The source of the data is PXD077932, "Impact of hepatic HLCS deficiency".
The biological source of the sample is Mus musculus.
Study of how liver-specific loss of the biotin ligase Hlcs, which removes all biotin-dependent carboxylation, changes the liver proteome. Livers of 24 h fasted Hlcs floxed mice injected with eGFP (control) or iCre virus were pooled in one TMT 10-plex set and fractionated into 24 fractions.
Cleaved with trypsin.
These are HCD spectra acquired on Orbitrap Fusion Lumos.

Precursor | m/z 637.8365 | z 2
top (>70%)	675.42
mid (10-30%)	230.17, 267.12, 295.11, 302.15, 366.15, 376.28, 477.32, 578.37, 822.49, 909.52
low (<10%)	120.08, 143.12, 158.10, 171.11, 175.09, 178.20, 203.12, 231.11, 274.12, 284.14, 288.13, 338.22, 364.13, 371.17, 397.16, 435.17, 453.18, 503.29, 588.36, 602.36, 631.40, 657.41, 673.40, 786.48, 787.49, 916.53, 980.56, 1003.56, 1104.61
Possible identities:
1) M[+15.9949]FASFPTTK[+229.1629] | 99%
Mods: oxidation on M1 and a TMT 6/10/11-plex tag on K9; Monoisotopic mass: 1273.6580 Da; Error: +0.4 ppm; Intensity explained: 77%; Cleavages seen: 7 of 8; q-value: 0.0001; Precursor neutral mass: 1273.658 Da; Residues whose order the peaks leave open: M1-F2
Peak identities: 120.08 is immonium F, 230.17 is intact tag, 231.11 is b2-64, 267.12 is a2, 295.11 is b2, 302.15 is b3-64, 338.22 is y4(2+), 366.15 is b3, 376.28 is y1, 435.17 is b4-18, 453.18 is b4, 477.32 is y2, 578.37 is y3, 657.41 is y4-18, 675.42 is y4, 822.49 is y5, 909.52 is y6, 980.56 is y7